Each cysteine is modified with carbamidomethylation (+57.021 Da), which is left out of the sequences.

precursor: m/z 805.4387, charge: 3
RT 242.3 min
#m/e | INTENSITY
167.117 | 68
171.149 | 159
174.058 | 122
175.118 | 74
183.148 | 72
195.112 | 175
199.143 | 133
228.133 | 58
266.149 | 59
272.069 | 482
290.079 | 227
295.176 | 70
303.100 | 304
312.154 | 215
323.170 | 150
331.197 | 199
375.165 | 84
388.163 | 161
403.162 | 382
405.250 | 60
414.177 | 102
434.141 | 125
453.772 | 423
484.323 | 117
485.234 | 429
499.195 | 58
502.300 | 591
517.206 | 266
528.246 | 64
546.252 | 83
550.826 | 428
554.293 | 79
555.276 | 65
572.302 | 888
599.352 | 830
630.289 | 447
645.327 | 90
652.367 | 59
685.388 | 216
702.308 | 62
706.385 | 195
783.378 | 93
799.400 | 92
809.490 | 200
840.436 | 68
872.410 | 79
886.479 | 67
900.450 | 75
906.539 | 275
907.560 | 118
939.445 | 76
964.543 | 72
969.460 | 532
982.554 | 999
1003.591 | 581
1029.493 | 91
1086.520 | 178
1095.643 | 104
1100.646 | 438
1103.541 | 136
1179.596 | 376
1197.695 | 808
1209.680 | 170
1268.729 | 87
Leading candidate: VVESMVTATEVAPPPPPVEVPIR 99%
Modified residues: none
Monoisotopic mass: 2413.2927 Da
Intensity explained: 39%
Bond coverage: 11 of 22
From protein: Chromodomain-helicase-DNA-binding protein 4 (CHD4, Q14839)
Protein positions: 236-258
Taxon: Homo sapiens
Order not shown by the fragments: E3-M5, T7-V11, P17-E19, V20-I22
Fragment assignments:
| m/z | ion |
|---|---|
| 171.149 | a2 |
| 175.118 | y1 |
| 199.143 | b2 |
| 266.149 | internal APP |
| 405.250 | y7++ |
| 453.772 | y8++ |
| 484.323 | y4 |
| 502.300 | y9++ |
| 528.246 | b5-H2O |
| 546.252 | b5 |
| 550.826 | y10++ |
| 599.352 | y11++ |
| 645.327 | b6 |
| 799.400 | b8-H2O |
| 809.490 | y7 |
| 900.450 | b9-H2O |
| 906.539 | y8 |
| 1003.591 | y9 |
| 1029.493 | b10-H2O |
| 1100.646 | y10 |
| 1197.695 | y11 |
| 1268.729 | y12 |

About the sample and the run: The sample was obtained from Homo sapiens. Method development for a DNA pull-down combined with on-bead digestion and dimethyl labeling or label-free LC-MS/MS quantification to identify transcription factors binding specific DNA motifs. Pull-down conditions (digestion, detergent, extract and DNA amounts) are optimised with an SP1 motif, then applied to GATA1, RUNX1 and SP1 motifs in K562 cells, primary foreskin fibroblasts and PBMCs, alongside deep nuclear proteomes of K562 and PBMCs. Conditions of this sample: strain: K562; treatment: none (nuclear proteome); extract: nuclear extract, FASP digest; method: label-free, SAX fractionation; fraction: SAX pH 11. Tandem mass spectra were obtained by HCD.